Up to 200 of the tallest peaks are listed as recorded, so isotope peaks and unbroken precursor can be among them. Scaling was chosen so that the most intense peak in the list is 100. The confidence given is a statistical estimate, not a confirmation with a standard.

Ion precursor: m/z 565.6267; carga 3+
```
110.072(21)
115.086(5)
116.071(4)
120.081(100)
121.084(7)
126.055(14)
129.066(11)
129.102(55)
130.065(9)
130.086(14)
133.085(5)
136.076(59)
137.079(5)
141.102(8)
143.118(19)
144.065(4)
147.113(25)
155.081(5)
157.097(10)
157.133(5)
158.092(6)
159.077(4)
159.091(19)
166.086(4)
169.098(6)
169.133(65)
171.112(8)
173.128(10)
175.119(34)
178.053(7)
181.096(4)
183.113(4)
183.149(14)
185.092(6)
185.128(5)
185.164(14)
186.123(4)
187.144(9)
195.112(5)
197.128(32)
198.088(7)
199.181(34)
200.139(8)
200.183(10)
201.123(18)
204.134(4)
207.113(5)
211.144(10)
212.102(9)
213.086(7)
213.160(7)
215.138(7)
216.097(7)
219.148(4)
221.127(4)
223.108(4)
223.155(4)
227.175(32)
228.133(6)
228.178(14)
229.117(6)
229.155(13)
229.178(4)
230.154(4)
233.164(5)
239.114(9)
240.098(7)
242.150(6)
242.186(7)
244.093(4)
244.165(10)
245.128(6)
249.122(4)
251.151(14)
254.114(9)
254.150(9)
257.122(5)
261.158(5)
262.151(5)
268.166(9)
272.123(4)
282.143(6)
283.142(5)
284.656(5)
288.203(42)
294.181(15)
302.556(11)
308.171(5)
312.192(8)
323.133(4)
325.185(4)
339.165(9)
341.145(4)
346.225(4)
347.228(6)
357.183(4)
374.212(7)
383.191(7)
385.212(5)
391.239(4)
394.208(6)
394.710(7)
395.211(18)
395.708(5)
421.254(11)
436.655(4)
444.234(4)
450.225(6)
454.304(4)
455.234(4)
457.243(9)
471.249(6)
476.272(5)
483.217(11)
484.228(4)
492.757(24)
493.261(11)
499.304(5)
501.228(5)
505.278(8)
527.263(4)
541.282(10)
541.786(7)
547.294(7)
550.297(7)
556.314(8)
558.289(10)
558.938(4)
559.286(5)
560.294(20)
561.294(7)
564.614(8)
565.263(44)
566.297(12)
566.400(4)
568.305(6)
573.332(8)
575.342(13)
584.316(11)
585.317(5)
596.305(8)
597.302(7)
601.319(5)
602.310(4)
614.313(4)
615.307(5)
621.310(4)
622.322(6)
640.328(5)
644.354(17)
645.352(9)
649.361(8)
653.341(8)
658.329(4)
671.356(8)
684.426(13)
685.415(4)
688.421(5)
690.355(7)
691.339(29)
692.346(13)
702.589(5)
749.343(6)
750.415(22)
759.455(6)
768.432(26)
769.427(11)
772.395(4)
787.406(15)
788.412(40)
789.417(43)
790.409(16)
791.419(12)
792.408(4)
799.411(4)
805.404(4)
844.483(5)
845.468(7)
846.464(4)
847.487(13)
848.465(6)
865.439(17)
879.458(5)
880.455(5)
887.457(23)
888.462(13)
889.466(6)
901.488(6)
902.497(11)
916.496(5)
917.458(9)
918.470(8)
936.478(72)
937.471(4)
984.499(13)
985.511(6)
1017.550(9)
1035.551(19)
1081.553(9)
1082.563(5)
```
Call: [+42.0106]-TQQTLPPPVMWAQR (almost certain)
PTMs: acetylation on the N-terminus
Molecular formula: C76H119N21O21S
Calculated mass: 1693.8610 Da
Precursor mass error: -1.6 ppm
Bond coverage: 11 of 13
From protein: CS domain-containing protein (GEV33_006283, A0A8J6HLK4)
Observed mass: 1693.858 Da
Ions assigned: 175.119 (y1), 691.339 (y5), 492.757 (y8 2+), 887.457 (y7), 560.294 (y4), 159.091 (imm(W)), 790.409 (y6), 888.462 (y7 isotope), 984.499 (y8), 692.346 (y5 isotope), 791.419 (y6 isotope), 493.261 (y8 2+ isotope), 483.217 (b4-H2O), 541.282 (y9 2+), 1081.553 (y9), 254.114 (b2-H2O), 596.305 (b5-H2O), 374.212 (y3), 561.294 (y4 isotope), 541.786 (y9 2+ isotope), 158.092 (y1-NH3), 889.466 (y7 2nd isotope), 501.228 (b4), 1082.563 (y9 isotope), 444.234 (y7 2+), 614.313 (b5), 272.123 (b2), 116.071 (a1), 357.183 (y3-NH3), 144.065 (b1)

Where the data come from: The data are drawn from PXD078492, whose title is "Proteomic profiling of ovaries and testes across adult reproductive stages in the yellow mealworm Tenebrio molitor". This one is from Tenebrio molitor. Sample details: material: ovary; time: 1 days post-eclosion. The proteins were cleaved with trypsin. Instrument: Q Exactive HF, HCD.